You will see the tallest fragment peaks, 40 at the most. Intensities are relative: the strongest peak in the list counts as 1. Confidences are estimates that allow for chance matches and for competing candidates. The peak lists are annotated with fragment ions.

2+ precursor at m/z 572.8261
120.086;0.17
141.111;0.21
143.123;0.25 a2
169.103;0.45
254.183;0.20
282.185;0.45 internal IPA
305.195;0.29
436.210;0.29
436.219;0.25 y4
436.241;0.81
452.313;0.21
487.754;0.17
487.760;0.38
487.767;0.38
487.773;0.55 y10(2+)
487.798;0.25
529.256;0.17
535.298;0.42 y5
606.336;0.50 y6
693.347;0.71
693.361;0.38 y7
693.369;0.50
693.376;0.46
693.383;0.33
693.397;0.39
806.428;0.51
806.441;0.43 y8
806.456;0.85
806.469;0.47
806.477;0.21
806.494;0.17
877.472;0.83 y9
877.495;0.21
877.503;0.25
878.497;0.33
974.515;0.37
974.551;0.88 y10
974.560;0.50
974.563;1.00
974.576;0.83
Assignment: GIPAISAVMGTK
Match probability: 0.99
Mods: none
Molecular formula: C50H89N13O15S
Theoretical neutral mass: 1143.6322 Da
Measured neutral mass: 1143.638 Da
Residues whose order the peaks leave open: G1-I2, M9-K12

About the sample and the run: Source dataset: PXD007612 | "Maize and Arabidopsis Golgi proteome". The study covers Arabidopsis thaliana and Zea mays. The digestion used trypsin. MS used: TripleTOF 5600.